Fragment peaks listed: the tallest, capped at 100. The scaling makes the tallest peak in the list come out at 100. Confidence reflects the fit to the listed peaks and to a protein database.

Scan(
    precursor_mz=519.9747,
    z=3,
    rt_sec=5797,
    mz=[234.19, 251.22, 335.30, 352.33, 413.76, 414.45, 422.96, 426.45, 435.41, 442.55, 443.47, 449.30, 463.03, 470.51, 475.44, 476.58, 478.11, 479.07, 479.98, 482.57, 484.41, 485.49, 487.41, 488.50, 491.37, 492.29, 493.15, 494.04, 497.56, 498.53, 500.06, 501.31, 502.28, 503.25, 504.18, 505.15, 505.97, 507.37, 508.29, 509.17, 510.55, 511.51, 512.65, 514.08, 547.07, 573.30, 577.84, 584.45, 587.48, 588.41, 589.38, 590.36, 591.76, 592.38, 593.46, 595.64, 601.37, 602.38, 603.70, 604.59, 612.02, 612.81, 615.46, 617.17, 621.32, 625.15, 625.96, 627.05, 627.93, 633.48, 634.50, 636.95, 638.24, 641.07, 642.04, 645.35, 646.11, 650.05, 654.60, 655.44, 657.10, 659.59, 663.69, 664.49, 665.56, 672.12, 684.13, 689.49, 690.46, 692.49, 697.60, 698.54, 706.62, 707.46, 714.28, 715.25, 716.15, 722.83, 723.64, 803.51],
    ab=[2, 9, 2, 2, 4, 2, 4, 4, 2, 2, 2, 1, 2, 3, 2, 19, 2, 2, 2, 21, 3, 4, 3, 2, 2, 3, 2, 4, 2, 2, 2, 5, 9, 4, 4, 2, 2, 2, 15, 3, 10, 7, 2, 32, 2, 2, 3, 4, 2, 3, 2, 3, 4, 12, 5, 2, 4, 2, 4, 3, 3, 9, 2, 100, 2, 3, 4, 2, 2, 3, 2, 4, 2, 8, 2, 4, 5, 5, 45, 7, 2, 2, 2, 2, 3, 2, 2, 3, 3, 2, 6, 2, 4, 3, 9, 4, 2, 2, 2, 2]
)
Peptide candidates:
1. IHTLIEHLNNILK (very high, 99%)
Molecular formula: C71H120N20O19 | Calculated mass: 1556.9039 Da | Matched intensity: 25% | Measured neutral mass: 1556.902 Da | Residues whose order the peaks leave open: I1-H2, T3-L8, N10-K13
Interpreted peaks:
ion	m/z
y4	487.41
y5	601.37
y11^2	654.60
b2	251.22
b11-18^2	641.07
y12^3 or y8-17^2	482.57
y6 or y12-18^2	714.28
parent-18^3	514.08
y5 isotope	602.38

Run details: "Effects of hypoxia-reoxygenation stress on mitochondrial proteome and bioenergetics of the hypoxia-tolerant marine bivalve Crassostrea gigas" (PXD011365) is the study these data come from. The sample under study is from Magallana gigas. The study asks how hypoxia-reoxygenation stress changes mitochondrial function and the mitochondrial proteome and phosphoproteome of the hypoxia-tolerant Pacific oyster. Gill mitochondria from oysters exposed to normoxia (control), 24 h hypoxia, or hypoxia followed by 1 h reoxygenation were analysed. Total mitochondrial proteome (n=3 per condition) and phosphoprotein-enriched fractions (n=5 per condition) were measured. The sample: material: gill mitochondria; extract: phosphoprotein-enriched mitochondrial proteins. The proteins had been digested by trypsin. Fragmentation method: CID. MS2 resolution: low (0.5 m/z tolerance).